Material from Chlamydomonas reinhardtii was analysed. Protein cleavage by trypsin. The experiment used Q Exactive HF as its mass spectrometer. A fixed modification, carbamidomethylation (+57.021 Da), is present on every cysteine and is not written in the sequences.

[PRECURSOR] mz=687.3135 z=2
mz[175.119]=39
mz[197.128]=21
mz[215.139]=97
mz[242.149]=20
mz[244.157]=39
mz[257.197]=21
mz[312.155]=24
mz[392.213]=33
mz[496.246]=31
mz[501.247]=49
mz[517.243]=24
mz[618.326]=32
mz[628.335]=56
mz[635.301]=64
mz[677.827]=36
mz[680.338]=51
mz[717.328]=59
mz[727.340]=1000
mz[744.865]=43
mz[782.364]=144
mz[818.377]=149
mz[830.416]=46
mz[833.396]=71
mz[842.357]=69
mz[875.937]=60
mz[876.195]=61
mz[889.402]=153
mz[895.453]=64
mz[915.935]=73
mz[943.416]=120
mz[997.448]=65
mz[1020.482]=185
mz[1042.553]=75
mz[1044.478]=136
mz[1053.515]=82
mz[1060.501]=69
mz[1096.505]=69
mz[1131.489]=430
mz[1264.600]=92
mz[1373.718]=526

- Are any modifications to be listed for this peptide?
  None to report.

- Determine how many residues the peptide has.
  11 residues.

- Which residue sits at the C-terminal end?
  It is arginine (R).

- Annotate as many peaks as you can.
    175.119 y1+
  501.247 y3+
  727.340 y5+
  842.357 y6+
  943.416 y7+
  1044.478 y8+
  1131.489 y9+
  312.155 b3-H2O+
  215.139 a2+

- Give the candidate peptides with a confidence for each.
  EISTTDPEYYR (99%)

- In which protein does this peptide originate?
  leucine--tRNA ligase (CHLRE_13g578451v5, A0A2K3D070), residues 209 to 219.

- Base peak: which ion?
  The peak at m/z 727.340 is assigned to y5+, which represents the last 5 residues (PEYYR), charge 1+.